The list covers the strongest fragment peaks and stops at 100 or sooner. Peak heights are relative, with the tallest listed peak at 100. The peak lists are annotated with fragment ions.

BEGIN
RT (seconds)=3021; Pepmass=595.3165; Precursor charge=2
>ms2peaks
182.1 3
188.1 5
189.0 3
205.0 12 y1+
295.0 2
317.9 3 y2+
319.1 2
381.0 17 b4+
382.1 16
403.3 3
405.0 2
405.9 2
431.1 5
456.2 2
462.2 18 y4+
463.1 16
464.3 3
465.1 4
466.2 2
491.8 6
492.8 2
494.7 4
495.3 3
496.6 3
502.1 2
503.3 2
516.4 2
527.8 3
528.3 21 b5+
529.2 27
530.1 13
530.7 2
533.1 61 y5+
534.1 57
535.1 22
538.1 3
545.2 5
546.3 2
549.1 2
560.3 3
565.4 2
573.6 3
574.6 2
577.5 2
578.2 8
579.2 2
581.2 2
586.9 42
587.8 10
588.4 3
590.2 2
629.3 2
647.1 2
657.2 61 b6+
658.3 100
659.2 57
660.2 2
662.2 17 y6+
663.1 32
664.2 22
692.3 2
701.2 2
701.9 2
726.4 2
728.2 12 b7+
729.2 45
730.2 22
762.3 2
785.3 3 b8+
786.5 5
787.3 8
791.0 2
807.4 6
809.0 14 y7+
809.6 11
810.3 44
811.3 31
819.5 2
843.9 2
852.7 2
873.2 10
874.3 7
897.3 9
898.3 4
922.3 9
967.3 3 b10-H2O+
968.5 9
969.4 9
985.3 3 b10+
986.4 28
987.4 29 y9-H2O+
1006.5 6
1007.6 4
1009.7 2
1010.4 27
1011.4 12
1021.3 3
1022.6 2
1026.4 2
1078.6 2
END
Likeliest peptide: IAPVFEAGSLW
Conf.: 0.99
Modifications: none
Chemical formula: C58H84N12O15
Theoretical neutral mass: 1188.6179 Da
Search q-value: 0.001
Protein's organism: Halobacterium salinarum
Measured neutral mass: 1188.618 Da

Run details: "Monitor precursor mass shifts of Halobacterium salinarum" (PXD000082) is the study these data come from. Organisms in this study: Halobacterium salinarum and Homo sapiens. Conditions of this sample: strain: NRC-1; material: gas vesicle-depleted cell lysate; medium: complex Halobacterium medium with trace metals (CM+). The digest was prepared with trypsin. Instrument = LTQ Orbitrap; fragmentation = CID. Fragments were measured at unit resolution, so match them within 0.5 m/z.